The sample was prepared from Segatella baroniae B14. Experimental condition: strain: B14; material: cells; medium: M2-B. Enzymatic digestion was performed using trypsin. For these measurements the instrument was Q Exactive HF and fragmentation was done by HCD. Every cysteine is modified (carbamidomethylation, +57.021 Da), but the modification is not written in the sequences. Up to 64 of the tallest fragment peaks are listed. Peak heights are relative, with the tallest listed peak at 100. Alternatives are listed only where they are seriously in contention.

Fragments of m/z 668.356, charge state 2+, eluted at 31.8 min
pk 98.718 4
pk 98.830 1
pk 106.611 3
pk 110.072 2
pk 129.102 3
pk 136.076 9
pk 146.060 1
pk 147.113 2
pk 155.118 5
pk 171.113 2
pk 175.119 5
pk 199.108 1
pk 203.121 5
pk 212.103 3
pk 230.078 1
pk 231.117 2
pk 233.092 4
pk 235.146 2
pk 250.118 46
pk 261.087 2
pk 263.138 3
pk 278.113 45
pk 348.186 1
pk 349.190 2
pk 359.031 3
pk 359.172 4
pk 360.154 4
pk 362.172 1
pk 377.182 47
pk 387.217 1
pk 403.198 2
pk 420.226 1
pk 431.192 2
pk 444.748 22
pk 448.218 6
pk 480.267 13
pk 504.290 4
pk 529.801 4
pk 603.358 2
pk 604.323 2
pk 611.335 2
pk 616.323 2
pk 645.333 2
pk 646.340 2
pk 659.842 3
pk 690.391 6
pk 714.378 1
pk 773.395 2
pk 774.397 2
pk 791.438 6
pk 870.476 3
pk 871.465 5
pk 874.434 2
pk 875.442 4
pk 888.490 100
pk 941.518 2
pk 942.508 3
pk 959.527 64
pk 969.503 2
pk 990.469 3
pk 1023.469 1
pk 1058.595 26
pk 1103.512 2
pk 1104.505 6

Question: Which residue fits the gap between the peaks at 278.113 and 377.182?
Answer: Between the peaks lies a gap of 99.069, matching valine (V), for which the residue mass is 99.068.

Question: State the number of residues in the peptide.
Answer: Peptide length = 12 residues.

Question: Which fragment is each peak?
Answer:
175.119 y1
504.290 y4
603.358 y5
690.391 y6
791.438 y7
888.490 y8
444.748 y8^2+
959.527 y9
480.267 y9^2+
1058.595 y10
529.801 y10^2+
611.335 y11^2+
278.113 b2
377.182 b3
448.218 b4
387.217 y7-18^2+
870.476 y8-18
871.465 y8-17
941.518 y9-18
942.508 y9-17
261.087 b2-17
359.172 b3-18
360.154 b3-17
431.192 b4-17
250.118 a2
349.190 a3
420.226 a4
659.842 precursor-17^2+
171.113 int(VA)
199.108 int(PT)
235.146 int(YV-28)
263.138 int(YV)
136.076 immonium Y

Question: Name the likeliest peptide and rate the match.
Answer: NYVAPTSVSNKR
Confidence: firm, 99%
Probable co-eluting peptide: VMNDTQDQNIR (2+, m/z 667.31): b2 231.117, y5 645.333, y6 773.395, y7 874.434, y9 1103.512